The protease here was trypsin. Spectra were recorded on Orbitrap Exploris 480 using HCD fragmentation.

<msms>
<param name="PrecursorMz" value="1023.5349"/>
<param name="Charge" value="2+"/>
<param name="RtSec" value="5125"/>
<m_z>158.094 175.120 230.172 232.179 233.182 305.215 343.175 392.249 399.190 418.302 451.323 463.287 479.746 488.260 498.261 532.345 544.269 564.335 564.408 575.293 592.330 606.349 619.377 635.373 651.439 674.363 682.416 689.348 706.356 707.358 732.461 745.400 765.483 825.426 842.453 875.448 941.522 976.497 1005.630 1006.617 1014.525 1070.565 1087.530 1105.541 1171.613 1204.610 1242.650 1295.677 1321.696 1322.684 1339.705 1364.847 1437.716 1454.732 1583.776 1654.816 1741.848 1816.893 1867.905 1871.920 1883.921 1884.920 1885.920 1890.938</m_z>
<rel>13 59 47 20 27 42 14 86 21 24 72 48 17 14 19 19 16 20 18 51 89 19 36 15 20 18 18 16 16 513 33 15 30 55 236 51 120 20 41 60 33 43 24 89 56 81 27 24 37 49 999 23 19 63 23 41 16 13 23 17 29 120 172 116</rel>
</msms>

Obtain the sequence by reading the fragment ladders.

The neutral mass of the precursor (m/z 1023.5349, 2+) is 2045.055 Da.

y ladder, starting at 19.018 for water plus a proton, read from the C-terminus:
y1 175.120: +156.102 = R
y 488.260: +313.140 = an open gap
y 575.293: +87.033 = S
y 674.363: +99.070 = V
y 745.400: +71.037 = A
y 842.453: +97.053 = P
y 941.522: +99.069 = V
y 1070.565: +129.043 = E
y 1171.613: +101.048 = T
y 1242.650: +71.037 = A
y 1339.705: +97.055 = P
y 1454.732: +115.027 = D
y 1583.776: +129.044 = E
y 1654.816: +71.040 = A
Intact peptide (MH+) less the final y ion: 391.25 = S with the terminal +304.21

b ladder from the N-terminus, baseline proton = 1.007:
b1 392.249: +391.242 = S with the terminal +304.21
b2 463.287: +71.038 = A
b3 592.330: +129.043 = E
b4 707.358: +115.028 = D
b6 875.448: +168.090 = tentatively A + P, order unknown
b7 976.497: +101.049 = T
b8 1105.541: +129.044 = E
b9 1204.610: +99.069 = V

Putting the steps together: [+304.2071]-SAEDPATEVPAVS<313.140>R. This is not a full sequence.

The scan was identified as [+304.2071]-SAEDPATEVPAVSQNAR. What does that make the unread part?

313.140: QNA, 313.139 by calculation
The peptide's calculated mass is 2045.035 Da.

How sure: 99%
Peak identities: y13 1339.705; b4 707.358; y8 842.453; y9 941.522; b8 1105.541; b3 592.330; b1 392.249; b9 1204.610; y14 1454.732; y1 175.120; y11 1171.613; y8-NH3 825.426; y5 575.293; b6 875.448; y13-NH3 1322.684; b2 463.287; y10 1070.565; cleaved tag 305.215; y16 1654.816; y13-H2O 1321.696; p-H2O(2+) 1014.525; y12 1242.650; b8-H2O 1087.530; y15 1583.776; int(PATE) 399.190; b7 976.497; a3 564.335; int(PATEV) 498.261; y14-NH3 1437.716; y6 674.363; b4-H2O 689.348; y7 745.400; y3-NH3 343.175; y4 488.260; y1-NH3 158.094